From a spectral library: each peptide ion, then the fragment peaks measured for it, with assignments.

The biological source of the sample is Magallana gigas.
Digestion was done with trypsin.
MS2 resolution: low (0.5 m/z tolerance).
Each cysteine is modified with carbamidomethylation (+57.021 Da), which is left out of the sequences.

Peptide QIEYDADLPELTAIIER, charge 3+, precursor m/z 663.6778
[304.2, 11] <y(2)>
[417.2, 18] <y(3)>
[431.2, 7]
[448.2, 44]
[511.3, 9]
[512.3, 24] <y(4)-H2O or y(9)-H2O++>
[521.4, 100] <y(9)++>
[528.2, 6]
[530.3, 41] <y(4)>
[545.6, 7]
[549.4, 15]
[568.4, 19]
[569.3, 8]
[577.5, 10]
[578.3, 7]
[582.4, 6]
[587.4, 10]
[592.3, 7]
[593.4, 8]
[600.7, 9]
[601.4, 33] <y(5)>
[602.4, 13] <y(5) M+1>
[610.2, 6]
[619.3, 8]
[625.5, 24]
[626.4, 13]
[628.3, 9]
[629.3, 13]
[630.5, 9]
[632.4, 7]
[634.4, 13]
[635.3, 7]
[637.1, 7]
[641.5, 9]
[642.6, 13]
[644.4, 30] <b(11)++>
[645.4, 31]
[646.3, 29]
[647.3, 20]
[649.0, 15]
[650.1, 10]
[651.1, 19]
[651.8, 85]
[654.0, 27]
[655.0, 20]
[673.1, 6]
[685.8, 16]
[694.6, 23]
[695.3, 8] <b(12)++>
[702.4, 30] <y(6)>
[703.4, 10] <y(6) M+1>
[708.4, 6]
[711.0, 10]
[712.2, 9]
[715.5, 6]
[717.5, 7]
[721.3, 46] <b(13)-H2O++>
[721.9, 40]
[723.3, 6]
[730.4, 14] <b(13)++>
[738.6, 15]
[739.6, 10]
[745.4, 10]
[770.3, 6]
[778.2, 9]
[787.0, 58] <b(14)++>
[800.7, 10]
[802.5, 7]
[807.6, 7]
[811.7, 7]
[815.4, 13] <y(7)>
[817.4, 6]
[818.4, 9]
[820.5, 11]
[821.5, 7]
[827.6, 11]
[835.1, 24]
[836.5, 10]
[843.5, 40] <b(15)++>
[856.7, 8]
[864.6, 10]
[865.5, 8]
[878.6, 9]
[879.6, 6]
[884.0, 6]
[885.1, 9]
[887.6, 49]
[888.6, 23]
[893.6, 19]
[907.7, 10]
[908.4, 7]
[920.6, 7]
[930.2, 12]
[931.2, 6]
[938.4, 7]
[948.4, 44] <b(8)>
[949.4, 13] <b(8) M+1>
[1041.5, 14] <y(9)>
[1066.6, 7]
[1174.4, 10] <b(10)>
ID confidence: 99%